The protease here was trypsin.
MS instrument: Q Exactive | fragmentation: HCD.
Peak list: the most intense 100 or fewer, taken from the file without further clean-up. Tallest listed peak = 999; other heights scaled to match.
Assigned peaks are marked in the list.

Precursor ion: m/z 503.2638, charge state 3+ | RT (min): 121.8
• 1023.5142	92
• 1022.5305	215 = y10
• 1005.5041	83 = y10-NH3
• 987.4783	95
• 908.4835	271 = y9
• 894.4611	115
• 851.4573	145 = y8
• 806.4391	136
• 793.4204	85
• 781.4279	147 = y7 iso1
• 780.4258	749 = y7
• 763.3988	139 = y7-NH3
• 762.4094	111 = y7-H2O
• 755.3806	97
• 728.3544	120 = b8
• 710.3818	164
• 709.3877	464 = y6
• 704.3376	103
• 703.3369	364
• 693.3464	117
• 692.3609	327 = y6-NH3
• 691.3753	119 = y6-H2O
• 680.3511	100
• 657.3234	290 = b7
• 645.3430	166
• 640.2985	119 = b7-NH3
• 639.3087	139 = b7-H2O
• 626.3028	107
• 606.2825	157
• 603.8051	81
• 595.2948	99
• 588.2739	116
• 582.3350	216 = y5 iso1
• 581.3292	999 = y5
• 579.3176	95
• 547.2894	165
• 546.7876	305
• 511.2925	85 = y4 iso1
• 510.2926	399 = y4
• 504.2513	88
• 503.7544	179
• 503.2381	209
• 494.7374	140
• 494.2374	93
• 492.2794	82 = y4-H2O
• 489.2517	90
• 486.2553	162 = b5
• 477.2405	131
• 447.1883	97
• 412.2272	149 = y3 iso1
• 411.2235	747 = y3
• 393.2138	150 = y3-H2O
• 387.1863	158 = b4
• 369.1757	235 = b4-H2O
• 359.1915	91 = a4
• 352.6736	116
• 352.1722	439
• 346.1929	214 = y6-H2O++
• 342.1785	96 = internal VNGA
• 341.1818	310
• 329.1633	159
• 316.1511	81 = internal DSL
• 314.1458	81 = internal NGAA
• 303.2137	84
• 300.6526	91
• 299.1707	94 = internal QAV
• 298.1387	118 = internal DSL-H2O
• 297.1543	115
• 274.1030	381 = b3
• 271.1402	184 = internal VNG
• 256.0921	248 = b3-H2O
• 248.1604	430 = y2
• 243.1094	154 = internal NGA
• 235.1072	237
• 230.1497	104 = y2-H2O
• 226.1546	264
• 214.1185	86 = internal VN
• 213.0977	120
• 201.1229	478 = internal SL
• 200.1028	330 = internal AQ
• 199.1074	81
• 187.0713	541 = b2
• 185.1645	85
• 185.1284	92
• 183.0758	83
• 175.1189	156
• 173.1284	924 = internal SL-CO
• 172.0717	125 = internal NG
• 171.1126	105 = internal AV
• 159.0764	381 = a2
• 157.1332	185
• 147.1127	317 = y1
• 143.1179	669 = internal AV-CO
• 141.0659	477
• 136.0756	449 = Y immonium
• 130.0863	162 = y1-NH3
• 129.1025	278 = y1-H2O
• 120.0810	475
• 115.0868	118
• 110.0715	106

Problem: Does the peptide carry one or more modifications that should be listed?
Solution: No, there is none to report.

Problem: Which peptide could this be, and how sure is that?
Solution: ADSLVNGAAQAVYTK
Assignment confidence: firm

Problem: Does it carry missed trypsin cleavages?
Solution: Missed cleavages: none.

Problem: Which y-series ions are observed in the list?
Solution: y1, y2, y3, y4, y5, y6, y7, y8, y9 and y10.

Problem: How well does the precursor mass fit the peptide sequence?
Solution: The calculated m/z equals 503.2632; accordingly, the error equals +1.2 ppm.